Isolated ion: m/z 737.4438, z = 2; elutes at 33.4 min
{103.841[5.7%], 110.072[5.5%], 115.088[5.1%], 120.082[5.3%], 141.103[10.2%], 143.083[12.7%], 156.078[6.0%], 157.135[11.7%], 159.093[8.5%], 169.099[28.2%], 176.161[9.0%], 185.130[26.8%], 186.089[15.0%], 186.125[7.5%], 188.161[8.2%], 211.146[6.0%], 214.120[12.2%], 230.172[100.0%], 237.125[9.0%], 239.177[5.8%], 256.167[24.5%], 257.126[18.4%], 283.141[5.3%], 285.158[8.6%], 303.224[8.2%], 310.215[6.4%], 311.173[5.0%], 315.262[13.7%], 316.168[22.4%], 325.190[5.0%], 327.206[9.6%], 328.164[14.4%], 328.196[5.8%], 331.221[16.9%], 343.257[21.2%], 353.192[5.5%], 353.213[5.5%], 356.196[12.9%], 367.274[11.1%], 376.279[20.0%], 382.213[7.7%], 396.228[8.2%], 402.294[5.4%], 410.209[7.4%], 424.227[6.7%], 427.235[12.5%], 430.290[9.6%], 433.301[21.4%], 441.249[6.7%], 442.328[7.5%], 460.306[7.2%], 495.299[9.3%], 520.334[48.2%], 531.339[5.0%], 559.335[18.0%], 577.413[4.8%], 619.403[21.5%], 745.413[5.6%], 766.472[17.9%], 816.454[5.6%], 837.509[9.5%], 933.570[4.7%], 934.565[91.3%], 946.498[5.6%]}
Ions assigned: y1 376.279; y2 433.301; y3 520.334; y4 619.403; y5 766.472; y6 837.509; y7 934.565; b2 185.130; b3 256.167; b4 327.206; b5 441.249; b5-NH3 424.227; a2 157.135; int AAA 214.120; int AAN 257.126; int ANV 285.158; int NVP 311.173; int PAF 316.168; int AAAN 328.164; int AANV 356.196; int ANVP 382.213; immonium F 120.082; whole tag 230.172
Top candidate: IAAANVPAFVSGK[TMT6plex] (0.99)
Modified residues: a TMT 6/10/11-plex tag on K13
Calculated mass: 1472.8554 Da
Precursor error: +12.0 ppm
Bond coverage: 11 of 12
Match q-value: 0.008
Precursor neutral mass: 1472.873 Da

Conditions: Proteins were subjected to digestion with trypsin. MS/MS fragmentation: HCD.